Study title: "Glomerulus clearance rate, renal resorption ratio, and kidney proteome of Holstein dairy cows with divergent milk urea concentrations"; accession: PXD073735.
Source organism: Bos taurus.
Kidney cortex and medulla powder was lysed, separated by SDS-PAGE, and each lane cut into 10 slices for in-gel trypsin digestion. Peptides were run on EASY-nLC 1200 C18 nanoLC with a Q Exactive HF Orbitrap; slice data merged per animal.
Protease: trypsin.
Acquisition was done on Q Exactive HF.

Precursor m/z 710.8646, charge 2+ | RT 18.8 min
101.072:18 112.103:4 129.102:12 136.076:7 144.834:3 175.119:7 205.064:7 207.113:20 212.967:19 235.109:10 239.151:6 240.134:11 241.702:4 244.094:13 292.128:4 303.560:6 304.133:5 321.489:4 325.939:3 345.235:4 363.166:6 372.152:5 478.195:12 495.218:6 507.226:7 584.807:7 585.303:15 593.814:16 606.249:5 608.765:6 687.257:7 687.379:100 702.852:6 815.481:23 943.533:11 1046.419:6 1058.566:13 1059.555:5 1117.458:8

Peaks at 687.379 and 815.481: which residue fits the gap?
That is a gap of 128.102, so it matches lysine (K) (residue mass 128.095).

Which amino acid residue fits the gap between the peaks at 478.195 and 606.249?
The gap comes to 128.054. The residue that fits is glutamine (Q), residue mass 128.059.

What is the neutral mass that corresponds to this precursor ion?
1419.715 Da, from (m/z − 1.00728) × 2.

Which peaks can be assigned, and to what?
175.119 = y1+ | 687.379 = y7+ | 815.481 = y8+ | 943.533 = y9+ | 1058.566 = y10+ | 593.814 = y11++ | 235.109 = b2+ | 363.166 = b3+ | 478.195 = b4+ | 606.249 = b5+ | 584.807 = y11-H2O++ | 585.303 = y11-NH3++ | 207.113 = a2+ | 244.094 = int(QD) | 292.128 = int(YQ) | 372.152 = int(QDQ) | 101.072 = Q immonium | 136.076 = Y immonium

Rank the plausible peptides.
AYQDQKPGTSGLR
Confidence in the match: very strong, 99%

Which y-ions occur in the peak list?
y1, y7, y8, y9, y10 and y11.